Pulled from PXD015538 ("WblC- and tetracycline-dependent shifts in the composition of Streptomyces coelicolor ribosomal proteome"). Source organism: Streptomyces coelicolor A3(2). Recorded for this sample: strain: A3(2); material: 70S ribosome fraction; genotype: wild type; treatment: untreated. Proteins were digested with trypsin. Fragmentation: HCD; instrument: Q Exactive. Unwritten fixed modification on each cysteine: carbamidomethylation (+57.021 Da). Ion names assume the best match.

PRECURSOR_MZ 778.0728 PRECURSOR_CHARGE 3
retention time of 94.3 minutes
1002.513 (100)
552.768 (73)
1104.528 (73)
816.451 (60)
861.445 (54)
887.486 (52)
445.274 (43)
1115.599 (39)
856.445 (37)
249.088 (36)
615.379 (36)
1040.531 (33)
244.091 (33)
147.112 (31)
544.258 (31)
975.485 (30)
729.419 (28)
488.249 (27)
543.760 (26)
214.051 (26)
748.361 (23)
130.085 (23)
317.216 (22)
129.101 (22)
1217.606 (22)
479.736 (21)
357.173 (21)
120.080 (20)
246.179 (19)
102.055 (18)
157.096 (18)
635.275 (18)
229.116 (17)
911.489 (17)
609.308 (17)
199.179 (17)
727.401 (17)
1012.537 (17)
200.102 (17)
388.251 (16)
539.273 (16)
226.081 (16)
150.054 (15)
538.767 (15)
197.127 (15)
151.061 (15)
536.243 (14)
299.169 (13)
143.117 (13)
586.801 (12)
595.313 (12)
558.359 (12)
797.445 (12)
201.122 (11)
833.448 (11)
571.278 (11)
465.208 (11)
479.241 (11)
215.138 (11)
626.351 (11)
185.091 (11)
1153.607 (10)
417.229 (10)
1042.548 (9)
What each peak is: 147.112 [y(1)], 246.179 [y(2)], 317.216 [y(3)], 388.251 [y(4)], 445.274 [y(5)], 558.359 [y(6)], 615.379 [y(7)], 729.419 [y(8)], 816.451 [y(9)], 887.486 [y(10)], 1002.513 [y(11)], 1115.599 [y(12)], 249.088 [b(2)], 635.275 [b(5)], 748.361 [b(6)], 861.445 [b(7)], 975.485 [b(8)], 488.249 [b(8)^2], 1104.528 [b(9)], 552.768 [b(9)^2], 1217.606 [b(10)], 609.308 [b(10)^2], 129.101 [y(1)-H2O], 130.085 [y(1)-NH3], 185.091 [b(2)-CH4SO], 571.278 [b(5)-CH4SO], 797.445 [b(7)-CH4SO], 911.489 [b(8)-CH4SO], 479.241 [b(8)-H2O^2], 479.736 [b(8)-NH3^2], 1040.531 [b(9)-CH4SO], 543.760 [b(9)-H2O^2], 544.258 [b(9)-NH3^2], 1153.607 [b(10)-CH4SO], 833.448 [a(7)], 200.102 [internal-GAA], 201.122 [internal-LD-CO], 226.081 [internal-NE-H2O], 229.116 [internal-LD], 244.091 [internal-NE], 299.169 [internal-GLGA], 357.173 [internal-LNE], 102.055 [Imm-E]
Best hit: TM(+15.99)TERLLNELLDASNGLGAAVK (0.99)
Mods: oxidation on M2; Elemental formula: C98H170N28O35S; Mass error: -5.9 ppm; Explained intensity: 78%; Bonds covered: 18 of 21; Protein match: Small ribosomal subunit protein uS7 (rspG, Q9L0K4); Residues: 115-136; Taxon: Streptomyces coelicolor; Observed mass: 2331.197 Da; Order not shown by the fragments: T1-M2, T3-R5